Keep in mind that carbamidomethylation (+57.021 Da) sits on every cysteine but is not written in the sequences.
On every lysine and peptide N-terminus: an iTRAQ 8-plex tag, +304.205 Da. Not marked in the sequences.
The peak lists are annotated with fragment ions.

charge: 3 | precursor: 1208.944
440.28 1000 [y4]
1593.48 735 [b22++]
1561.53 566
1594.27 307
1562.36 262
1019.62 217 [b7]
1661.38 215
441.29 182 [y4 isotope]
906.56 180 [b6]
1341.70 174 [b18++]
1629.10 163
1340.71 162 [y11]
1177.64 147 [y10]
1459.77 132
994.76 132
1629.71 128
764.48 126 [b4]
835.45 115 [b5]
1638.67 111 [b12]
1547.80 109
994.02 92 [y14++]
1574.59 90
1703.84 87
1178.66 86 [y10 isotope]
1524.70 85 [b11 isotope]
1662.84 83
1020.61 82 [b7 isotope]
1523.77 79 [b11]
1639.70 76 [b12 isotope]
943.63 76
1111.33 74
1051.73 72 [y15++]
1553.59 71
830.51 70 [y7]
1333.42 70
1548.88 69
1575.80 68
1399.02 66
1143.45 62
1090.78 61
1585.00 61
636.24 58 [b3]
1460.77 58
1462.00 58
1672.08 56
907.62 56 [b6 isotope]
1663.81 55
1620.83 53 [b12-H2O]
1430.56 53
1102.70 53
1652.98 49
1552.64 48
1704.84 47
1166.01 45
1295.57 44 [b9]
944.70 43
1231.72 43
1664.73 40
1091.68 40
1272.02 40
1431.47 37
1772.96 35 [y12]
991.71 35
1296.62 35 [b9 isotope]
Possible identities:
  CGNQAAIM[Oxidation]ELDDTLKYSFLQFDPAPR 99%
Modifications: oxidation on M8; Calculated monoisotopic mass: 3623.8214 Da; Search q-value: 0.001; Stretches of unproven order: C1-N3, M8-E9, L10-D11, T13-L14, S17-F18, Q20-D22, P23-R26

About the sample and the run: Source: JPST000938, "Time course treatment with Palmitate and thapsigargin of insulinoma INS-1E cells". Sample: Rattus rattus. Conditions of this sample: material: INS-1E insulinoma cells; strain: INS-1E. Digestion enzyme: trypsin. Acquisition details: instrument LTQ Orbitrap Velos, fragmentation CID. The fragment scans are low resolution (about ±0.5 m/z).